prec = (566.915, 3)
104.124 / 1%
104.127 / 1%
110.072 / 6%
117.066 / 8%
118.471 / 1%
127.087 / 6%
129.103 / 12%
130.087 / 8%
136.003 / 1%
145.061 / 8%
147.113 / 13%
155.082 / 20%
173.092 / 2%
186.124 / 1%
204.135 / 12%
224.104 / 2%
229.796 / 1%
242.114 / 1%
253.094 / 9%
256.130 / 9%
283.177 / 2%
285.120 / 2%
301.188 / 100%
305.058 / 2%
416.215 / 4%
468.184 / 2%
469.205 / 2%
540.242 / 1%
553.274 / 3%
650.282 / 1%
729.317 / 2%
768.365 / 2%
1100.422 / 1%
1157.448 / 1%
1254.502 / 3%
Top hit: GSPGTSGSANDSQHDPGK, probability 99%
Mods: none
Matched intensity: 92%
Cleavages seen: 9 of 17
Precursor neutral mass: 1697.723 Da
Stretches of unproven order: G1-S2, G4-T5, S6-D11, S12-Q13
Fragment ions:
104.124 / 1% = none
104.127 / 1% = none
110.072 / 6% = H immonium
117.066 / 8% = a2+
118.471 / 1% = none
127.087 / 6% = internal PG-CO
129.103 / 12% = y1-H2O+
130.087 / 8% = y1-NH3+
136.003 / 1% = none
145.061 / 8% = b2+
147.113 / 13% = y1+
155.082 / 20% = internal PG
173.092 / 2% = none
186.124 / 1% = y2-H2O+
204.135 / 12% = y2+
224.104 / 2% = b3-H2O+
229.796 / 1% = none
242.114 / 1% = b3+
253.094 / 9% = internal HD
256.130 / 9% = internal PGT
283.177 / 2% = y3-H2O+
285.120 / 2% = none
301.188 / 100% = y3+
305.058 / 2% = none
416.215 / 4% = y4+
468.184 / 2% = internal DSQH
469.205 / 2% = b6-H2O+
540.242 / 1% = none
553.274 / 3% = y5+
650.282 / 1% = y13++
729.317 / 2% = y15++
768.365 / 2% = y7+
1100.422 / 1% = none
1157.448 / 1% = none
1254.502 / 3% = none

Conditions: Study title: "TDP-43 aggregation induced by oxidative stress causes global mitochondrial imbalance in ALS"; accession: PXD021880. Source species: Mus musculus. Digested with trypsin. Instrument for these spectra: Q Exactive HF. Fragment m/z values are singly charged equivalents where a charge could be assigned, and as recorded otherwise.